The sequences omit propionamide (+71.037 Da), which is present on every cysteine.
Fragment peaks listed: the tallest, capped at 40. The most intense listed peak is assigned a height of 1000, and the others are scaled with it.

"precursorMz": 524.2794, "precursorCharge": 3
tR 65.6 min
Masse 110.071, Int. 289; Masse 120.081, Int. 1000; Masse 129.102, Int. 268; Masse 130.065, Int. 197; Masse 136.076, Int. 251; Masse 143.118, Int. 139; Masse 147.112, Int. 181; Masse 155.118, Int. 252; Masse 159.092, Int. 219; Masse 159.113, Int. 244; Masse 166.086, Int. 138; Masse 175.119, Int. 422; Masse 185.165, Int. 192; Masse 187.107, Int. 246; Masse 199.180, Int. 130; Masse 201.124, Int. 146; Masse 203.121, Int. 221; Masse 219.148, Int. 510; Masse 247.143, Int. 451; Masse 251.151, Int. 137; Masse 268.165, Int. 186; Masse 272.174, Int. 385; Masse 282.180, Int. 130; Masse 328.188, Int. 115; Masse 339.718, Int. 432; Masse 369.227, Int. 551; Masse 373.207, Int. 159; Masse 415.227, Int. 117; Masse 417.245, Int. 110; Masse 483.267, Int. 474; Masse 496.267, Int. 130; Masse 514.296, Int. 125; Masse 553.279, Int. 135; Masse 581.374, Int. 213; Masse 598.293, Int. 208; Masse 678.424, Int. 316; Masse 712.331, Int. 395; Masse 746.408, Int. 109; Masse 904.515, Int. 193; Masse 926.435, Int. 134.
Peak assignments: 120.081: Imm-F | 159.113: VS-CO internal | 175.119: y1 | 187.107: VS internal | 219.148: a2 | 247.143: b2 | 272.174: y2 | 328.188: VLD internal | 369.227: y3 | 415.227: b4-H2O | 483.267: y4 | 514.296: b5-H2O | 598.293: y5 | 712.331: y6 | 926.435: y8
Hits:
1) VFVSVLDVNDNPPR: confident
Formula: C70H111N19O22
Calculated mass: 1569.8151 Da
Precursor error: +0.8 ppm
Share of listed intensity explained: 52%
Bond coverage: 8 of 13
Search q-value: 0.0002
Species: Bos taurus
Observed mass: 1569.816 Da

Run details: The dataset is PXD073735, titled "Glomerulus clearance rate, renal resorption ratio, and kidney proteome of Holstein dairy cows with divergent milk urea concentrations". The sample was prepared from Bos taurus. Experimental condition: strain: German Holstein; material: kidney cortex and medulla; medium: total mixed ration, 15% crude protein. Enzyme: trypsin. These spectra were measured on Q Exactive HF.